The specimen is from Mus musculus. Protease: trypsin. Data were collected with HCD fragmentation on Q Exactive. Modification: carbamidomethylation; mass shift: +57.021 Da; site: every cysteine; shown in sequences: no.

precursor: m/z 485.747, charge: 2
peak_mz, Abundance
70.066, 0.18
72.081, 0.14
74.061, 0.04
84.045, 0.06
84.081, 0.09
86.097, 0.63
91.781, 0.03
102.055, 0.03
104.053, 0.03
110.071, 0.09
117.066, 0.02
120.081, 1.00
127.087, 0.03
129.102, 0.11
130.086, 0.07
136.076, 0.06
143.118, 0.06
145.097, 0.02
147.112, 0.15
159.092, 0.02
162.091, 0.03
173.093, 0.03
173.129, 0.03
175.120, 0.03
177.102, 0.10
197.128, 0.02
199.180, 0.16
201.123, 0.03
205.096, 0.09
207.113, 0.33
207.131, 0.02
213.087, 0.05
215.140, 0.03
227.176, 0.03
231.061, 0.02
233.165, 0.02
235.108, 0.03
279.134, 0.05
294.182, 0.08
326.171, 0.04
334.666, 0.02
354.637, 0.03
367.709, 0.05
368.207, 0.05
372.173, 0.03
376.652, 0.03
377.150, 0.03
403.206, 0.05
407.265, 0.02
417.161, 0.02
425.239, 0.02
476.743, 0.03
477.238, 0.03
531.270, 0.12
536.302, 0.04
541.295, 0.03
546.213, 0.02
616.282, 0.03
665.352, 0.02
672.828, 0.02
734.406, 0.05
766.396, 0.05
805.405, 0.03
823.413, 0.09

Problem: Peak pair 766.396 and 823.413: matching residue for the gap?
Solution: The separation is 57.017, consistent with glycine (G) at residue mass 57.021.

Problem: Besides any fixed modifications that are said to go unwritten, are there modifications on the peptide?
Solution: No modifications to list.

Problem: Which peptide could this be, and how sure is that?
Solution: FGTEELFK
Estimated confidence: near certain, 99%
Other possibilities: none in contention

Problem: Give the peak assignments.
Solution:
ion	m/z
immonium T	74.061
immonium E-H2O	84.045
immonium K-NH3	84.081
immonium L/I	86.097
immonium E	102.055
immonium F	120.081
y1-H2O	129.102
y1-NH3	130.086
y1	147.112
a2	177.102
b2	205.096
y2	294.182
int. EEL	372.173
y7-H2O^2+	403.206
y3	407.265
int. GTEE	417.161
prec-H2O^2+	476.743
prec-NH3^2+	477.238
y4	536.302
b5-H2O	546.213
y5	665.352
y6	766.396
y7-H2O	805.405
y7	823.413

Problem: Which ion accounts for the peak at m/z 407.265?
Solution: You are looking at y3 at m/z 407.265, which corresponds to the last 3 residues (LFK), charge 1+.